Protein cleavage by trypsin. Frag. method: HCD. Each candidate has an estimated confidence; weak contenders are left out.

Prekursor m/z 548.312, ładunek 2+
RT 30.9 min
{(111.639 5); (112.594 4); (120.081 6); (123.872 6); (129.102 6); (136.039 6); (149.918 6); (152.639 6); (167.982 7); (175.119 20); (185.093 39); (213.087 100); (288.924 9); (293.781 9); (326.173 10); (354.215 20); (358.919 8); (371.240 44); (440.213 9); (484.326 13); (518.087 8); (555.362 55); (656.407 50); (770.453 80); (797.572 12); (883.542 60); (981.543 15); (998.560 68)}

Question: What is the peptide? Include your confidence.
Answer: PDLNTALPVR (confidence 99%)

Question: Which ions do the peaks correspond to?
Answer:
213.087  b2
770.453  y7
998.560  y9
883.542  y8
555.362  y5
656.407  y6
371.240  y3
185.093  a2
354.215  y3-NH3
175.119  y1
981.543  y9-NH3
484.326  y4
326.173  b3
440.213  b4

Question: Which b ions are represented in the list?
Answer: b2, b3 and b4.